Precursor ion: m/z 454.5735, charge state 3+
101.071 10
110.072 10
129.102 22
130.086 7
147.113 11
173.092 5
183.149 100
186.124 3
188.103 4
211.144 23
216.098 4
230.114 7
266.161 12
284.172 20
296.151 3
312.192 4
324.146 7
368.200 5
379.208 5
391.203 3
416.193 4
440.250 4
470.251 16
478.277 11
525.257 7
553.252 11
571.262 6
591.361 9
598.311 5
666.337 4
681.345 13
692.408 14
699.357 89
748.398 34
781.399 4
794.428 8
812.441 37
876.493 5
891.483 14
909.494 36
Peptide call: NNLEPILEGYIS
Match confidence: outside chance, 15%
Lower-ranked matches: WLPAM[Oxidation]SERVTR (outside chance, 15%)
Different peptides fit this precursor.
Matched peaks for the first candidate:
101.071 10 none
110.072 10 none
129.102 22 none
130.086 7 none
147.113 11 none
173.092 5 none
183.149 100 none
186.124 3 none
188.103 4 none
211.144 23 none
216.098 4 none
230.114 7 none
266.161 12 none
284.172 20 none
296.151 3 none
312.192 4 none
324.146 7 none
368.200 5 none
379.208 5 none
391.203 3 none
416.193 4 none
440.250 4 none
470.251 16 none
478.277 11 none
525.257 7 none
553.252 11 none
571.262 6 none
591.361 9 none
598.311 5 none
666.337 4 none
681.345 13 b6
692.408 14 none
699.357 89 none
748.398 34 none
781.399 4 none
794.428 8 b7
812.441 37 none
876.493 5 none
891.483 14 y8
909.494 36 none

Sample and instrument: This one is from Candidatus Nitrosocaldus cavascurensis. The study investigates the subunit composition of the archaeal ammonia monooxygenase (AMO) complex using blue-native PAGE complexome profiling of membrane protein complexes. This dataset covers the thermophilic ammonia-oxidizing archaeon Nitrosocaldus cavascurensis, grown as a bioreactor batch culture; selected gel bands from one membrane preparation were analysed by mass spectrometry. The sample: material: cell membrane fraction; medium: freshwater medium with 1 mM ammonium chloride and 1 mM pyruvate; setting: bioreactor batch culture at 68 °C, pH 7.0; extract: n-dodecyl-beta-D-maltoside solubilized membrane proteins, blue-native PAGE gel bands. The protease here was trypsin. Recorded on Q Exactive HF. These are deconvoluted peaks, so an ion of higher charge, the precursor included, can appear at its 1+ m/z.